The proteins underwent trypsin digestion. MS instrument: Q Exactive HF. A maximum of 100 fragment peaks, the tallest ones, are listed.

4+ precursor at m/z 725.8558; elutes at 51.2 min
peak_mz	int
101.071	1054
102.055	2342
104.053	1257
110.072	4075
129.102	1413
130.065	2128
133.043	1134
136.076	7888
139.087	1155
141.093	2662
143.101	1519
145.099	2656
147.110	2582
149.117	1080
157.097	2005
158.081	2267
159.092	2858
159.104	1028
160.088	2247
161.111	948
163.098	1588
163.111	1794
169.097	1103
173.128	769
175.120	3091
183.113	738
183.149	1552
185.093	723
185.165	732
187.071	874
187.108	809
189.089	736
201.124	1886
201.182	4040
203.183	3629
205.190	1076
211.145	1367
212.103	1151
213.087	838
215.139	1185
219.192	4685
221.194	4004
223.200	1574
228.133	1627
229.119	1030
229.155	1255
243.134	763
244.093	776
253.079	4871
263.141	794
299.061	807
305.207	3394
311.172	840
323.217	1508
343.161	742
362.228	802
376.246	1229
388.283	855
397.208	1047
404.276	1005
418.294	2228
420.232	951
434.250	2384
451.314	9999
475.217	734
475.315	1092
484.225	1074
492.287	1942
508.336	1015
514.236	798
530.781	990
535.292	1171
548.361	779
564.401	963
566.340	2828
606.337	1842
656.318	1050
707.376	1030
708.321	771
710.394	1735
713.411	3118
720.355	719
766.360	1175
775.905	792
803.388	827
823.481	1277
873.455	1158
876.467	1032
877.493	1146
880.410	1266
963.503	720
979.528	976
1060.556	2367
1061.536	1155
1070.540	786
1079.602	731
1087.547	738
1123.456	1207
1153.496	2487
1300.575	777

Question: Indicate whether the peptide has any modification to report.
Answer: Yes. What should be reported: an iTRAQ 8-plex tag on the N-terminus, carbamidomethylation on C4 and an iTRAQ 8-plex tag on K20.

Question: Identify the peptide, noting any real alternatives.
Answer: [iTRAQ8plex]-ETAC[Carbamidomethyl]NSGEFVVDLNPSYFDK[iTRAQ8plex] (confidence 99%)

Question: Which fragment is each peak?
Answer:
mz,ion
102.055,Imm-E
133.043,Imm-C(cam)
136.076,Imm-Y
343.161,internal DLN
434.250,b_1
451.314,y_1
530.781,y_6²⁺
535.292,b_2
566.340,y_2
606.337,b_3
713.411,y_3
766.360,b_4
876.467,y_4
880.410,b_5
963.503,y_5
1060.556,y_6
1153.496,b_8
1300.575,b_9

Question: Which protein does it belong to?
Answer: Putative leucine-rich glioma-inactivated protein 1-like (C7M84_006289, A0A3R7MFS1), residues 131 to 150.

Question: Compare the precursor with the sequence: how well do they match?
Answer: Compared with the calculated m/z (725.8613), the error amounts to -7.5 ppm.

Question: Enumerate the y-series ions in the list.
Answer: y1, y2, y3, y4, y5 and y6.